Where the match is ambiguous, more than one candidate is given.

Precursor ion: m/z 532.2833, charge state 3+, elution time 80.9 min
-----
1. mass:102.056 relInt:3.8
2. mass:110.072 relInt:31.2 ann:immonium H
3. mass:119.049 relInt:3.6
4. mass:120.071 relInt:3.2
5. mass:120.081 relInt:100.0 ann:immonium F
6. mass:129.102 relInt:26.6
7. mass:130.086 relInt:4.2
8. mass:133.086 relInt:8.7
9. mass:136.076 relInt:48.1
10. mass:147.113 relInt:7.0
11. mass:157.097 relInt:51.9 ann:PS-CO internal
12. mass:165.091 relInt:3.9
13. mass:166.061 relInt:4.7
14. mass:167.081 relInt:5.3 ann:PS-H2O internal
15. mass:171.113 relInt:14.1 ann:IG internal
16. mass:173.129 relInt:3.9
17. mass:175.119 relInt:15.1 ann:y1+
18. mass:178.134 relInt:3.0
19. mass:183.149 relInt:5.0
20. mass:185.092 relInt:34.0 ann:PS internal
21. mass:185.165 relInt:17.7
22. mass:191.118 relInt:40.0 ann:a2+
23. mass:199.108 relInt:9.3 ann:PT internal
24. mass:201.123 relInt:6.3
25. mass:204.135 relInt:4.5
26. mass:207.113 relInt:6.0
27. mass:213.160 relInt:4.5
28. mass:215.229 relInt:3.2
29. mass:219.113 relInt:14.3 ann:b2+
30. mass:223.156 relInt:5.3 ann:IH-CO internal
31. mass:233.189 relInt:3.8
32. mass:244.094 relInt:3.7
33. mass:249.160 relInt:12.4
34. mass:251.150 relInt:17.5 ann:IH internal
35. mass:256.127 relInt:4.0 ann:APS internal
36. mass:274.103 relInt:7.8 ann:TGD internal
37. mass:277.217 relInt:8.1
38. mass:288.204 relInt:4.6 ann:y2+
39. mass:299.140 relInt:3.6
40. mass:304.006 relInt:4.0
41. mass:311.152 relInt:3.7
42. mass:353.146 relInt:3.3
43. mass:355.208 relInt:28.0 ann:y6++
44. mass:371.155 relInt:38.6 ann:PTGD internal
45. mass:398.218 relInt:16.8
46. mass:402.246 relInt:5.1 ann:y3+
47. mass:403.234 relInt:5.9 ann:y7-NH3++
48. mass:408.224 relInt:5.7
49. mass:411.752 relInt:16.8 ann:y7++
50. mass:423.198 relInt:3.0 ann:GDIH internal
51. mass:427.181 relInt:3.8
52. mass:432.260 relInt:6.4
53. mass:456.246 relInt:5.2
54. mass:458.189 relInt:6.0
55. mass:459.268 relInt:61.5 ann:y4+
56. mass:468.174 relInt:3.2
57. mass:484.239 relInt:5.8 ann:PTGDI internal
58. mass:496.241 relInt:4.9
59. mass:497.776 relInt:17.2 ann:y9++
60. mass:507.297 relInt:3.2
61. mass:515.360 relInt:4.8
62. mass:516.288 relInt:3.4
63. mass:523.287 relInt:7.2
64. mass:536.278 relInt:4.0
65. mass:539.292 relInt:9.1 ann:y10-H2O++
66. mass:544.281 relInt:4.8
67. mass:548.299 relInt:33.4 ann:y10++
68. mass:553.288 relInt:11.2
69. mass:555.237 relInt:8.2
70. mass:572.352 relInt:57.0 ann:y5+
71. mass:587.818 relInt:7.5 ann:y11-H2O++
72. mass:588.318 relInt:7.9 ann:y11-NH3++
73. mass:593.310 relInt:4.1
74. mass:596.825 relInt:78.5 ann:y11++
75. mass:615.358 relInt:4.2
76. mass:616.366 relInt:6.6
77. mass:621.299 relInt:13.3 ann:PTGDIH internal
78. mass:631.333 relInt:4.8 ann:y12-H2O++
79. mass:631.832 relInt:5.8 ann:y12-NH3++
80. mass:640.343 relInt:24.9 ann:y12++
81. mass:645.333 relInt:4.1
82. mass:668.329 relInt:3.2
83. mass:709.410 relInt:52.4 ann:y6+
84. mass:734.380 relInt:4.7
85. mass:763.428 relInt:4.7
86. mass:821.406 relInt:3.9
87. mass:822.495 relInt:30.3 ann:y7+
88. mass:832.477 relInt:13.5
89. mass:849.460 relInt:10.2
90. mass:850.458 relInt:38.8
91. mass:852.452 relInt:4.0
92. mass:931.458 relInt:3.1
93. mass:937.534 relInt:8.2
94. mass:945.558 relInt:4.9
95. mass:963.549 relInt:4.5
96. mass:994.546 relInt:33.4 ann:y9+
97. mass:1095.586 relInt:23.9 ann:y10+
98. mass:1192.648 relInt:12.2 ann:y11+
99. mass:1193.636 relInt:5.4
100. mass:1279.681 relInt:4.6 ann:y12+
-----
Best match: FAPSPTGDIHIGNLR
Match probability: 99%
Modifications: none
Formula: C71H111N21O21
Theoretical neutral mass: 1593.8263 Da
Mass error: +1.1 ppm
Intensity explained: 68%
Bond coverage: 12 of 14
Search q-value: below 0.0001
From protein: Glutamate--tRNA ligase (gltX, A0AAI8QG78)
Protein's organism: Helicobacter cinaedi
Residues the ladder does not order: F1-A2, G7-D8

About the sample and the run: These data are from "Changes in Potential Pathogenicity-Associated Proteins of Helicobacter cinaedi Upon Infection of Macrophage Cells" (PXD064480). Sample: Helicobacter cinaedi CCUG 18818 = ATCC BAA-847. The peptides result from digestion with trypsin. The mass spectrometer was Q Exactive HF.